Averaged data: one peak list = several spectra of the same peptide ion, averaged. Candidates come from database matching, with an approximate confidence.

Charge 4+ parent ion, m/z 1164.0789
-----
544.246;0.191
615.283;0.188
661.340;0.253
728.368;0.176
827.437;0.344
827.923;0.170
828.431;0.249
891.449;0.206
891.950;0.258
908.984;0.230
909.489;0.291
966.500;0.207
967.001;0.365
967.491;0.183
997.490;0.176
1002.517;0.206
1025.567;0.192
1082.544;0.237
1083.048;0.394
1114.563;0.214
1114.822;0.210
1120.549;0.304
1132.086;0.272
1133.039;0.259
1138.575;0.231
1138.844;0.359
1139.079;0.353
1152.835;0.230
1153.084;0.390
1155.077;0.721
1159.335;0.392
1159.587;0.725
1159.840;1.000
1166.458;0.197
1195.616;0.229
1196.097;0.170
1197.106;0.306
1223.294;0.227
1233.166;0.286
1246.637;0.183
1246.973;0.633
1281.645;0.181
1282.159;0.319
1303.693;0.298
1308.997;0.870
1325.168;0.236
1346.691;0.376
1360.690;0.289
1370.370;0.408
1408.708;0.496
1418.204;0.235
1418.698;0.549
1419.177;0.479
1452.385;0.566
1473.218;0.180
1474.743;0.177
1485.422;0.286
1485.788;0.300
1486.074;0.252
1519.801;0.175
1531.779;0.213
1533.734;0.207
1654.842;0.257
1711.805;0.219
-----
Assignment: TPVMDALWAN[Deamidated]RPHTLIDASGLEVGLPDRQMGN[Deamidated]SEVGHVNLGAGR, medium, 65% or TPVMDALWAN[Deamidated]RPHTLIDASGLEVGLPDRQMGNSEVGHVN[Deamidated]LGAGR, very low, 20%
From protein: 2,3-bisphosphoglycerate-independent phosphoglycerate mutase (gpmI, P37689)
Location: 32-75
Peak assignments (first sequence): b5 (544.246), b6 (615.283), b7 (728.368), y17^2+ (891.950), b16^2+ (909.489), b17^2+ (967.001), b9-H2O (967.491), b18^2+ (1002.517), b10-H2O (1082.544), y21^2+ (1083.048), y42^4+ (1114.563), y42^4+ isotope (1114.822), y43^4+ (1138.844), y43^4+ isotope (1139.079), prec-H2O^4+ (1159.587), prec-NH3^4+ (1159.840), y12 (1195.616), y23^2+ (1197.106), y25^2+ (1282.159), y28^2+ (1418.698), y28^2+ isotope (1419.177), b42^3+ (1474.743), y42^3+ (1485.788), y30^2+ (1531.779)

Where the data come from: Sample organism: Escherichia coli. The technique used to fragment the peptides was HCD.